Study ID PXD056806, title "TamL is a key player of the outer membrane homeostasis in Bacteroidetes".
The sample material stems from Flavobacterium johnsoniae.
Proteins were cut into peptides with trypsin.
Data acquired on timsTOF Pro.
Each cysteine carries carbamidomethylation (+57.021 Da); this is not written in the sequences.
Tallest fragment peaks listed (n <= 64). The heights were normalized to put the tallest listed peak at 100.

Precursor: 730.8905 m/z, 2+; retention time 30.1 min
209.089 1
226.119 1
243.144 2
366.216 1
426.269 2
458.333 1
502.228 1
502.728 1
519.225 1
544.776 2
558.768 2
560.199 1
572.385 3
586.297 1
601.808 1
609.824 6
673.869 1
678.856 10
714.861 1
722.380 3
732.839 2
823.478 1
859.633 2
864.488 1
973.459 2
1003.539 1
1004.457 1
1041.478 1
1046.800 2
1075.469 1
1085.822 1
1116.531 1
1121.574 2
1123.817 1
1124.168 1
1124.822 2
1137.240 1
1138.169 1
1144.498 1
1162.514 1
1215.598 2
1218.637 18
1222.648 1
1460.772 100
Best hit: NKPEQYENIVVK
Estimated probability: 99%
Modified residues: none; Elemental formula: C65H105N17O21; Observed mass: 1459.766 Da; Stretches of unproven order: E4-Q5, Y6-N8, V11-K12
Peak assignments:
209.089 1 n/a
226.119 1 b2-NH3
243.144 2 b2
366.216 1 n/a
426.269 2 internal NIVV
458.333 1 y4
502.228 1 b8++
502.728 1 b8++ M+1
519.225 1 n/a
544.776 2 n/a
558.768 2 b9++
560.199 1 n/a
572.385 3 n/a
586.297 1 n/a
601.808 1 n/a
609.824 6 y10++
673.869 1 y11++
678.856 10 n/a
714.861 1 n/a
722.380 3 parent-NH3++
732.839 2 n/a
823.478 1 n/a
859.633 2 n/a
864.488 1 y7
973.459 2 n/a
1003.539 1 n/a
1004.457 1 n/a
1041.478 1 n/a
1046.800 2 n/a
1075.469 1 n/a
1085.822 1 n/a
1116.531 1 b9
1121.574 2 y9
1123.817 1 n/a
1124.168 1 n/a
1124.822 2 n/a
1137.240 1 n/a
1138.169 1 n/a
1144.498 1 n/a
1162.514 1 n/a
1215.598 2 b10
1218.637 18 y10
1222.648 1 n/a
1460.772 100 parent